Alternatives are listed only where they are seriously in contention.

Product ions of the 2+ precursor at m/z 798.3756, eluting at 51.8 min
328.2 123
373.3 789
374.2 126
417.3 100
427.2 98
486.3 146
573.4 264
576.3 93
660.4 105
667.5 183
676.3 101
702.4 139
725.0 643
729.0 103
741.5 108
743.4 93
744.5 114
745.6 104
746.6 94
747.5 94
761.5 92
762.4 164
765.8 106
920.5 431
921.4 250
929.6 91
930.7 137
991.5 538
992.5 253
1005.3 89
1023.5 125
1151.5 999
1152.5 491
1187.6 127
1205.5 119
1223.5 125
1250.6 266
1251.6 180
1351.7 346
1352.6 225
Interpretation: FPTVC[Carbamidomethyl]AMSESLPEK 99%
Mods: carbamidomethylation on C5
Calculated mass: 1594.7371 Da
Matched intensity: 82%
Backbone bonds with an ion: 10 of 13
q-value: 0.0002
Precursor neutral mass: 1594.737 Da
Stretches of unproven order: M7-S8, P12-K14
Marked peaks:
* 328.2 = b3-H2O
* 373.3 = y3
* 374.2 = y3 M+1
* 417.3 = a4
* 427.2 = b4-H2O
* 486.3 = y4
* 573.4 = y5
* 576.3 = y10²⁺
* 667.5 = y12-H2O²⁺
* 676.3 = b6
* 702.4 = y6
* 725.0 = y13²⁺
* 920.5 = y8
* 921.4 = y8 M+1
* 991.5 = y9
* 992.5 = y9 M+1
* 1023.5 = b9
* 1151.5 = y10
* 1152.5 = y10 M+1
* 1205.5 = b11-H2O
* 1223.5 = b11
* 1250.6 = y11
* 1251.6 = y11 M+1
* 1351.7 = y12
* 1352.6 = y12 M+1

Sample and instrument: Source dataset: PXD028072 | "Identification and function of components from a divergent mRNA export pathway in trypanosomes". Derived from Trypanosoma cruzi Dm28c. The sample: strain: Dm28c; genotype: wild type. For digestion, trypsin was used. Acquisition instrument: LTQ Orbitrap XL ETD. Fragment masses are of low resolution, good to about 0.5 m/z.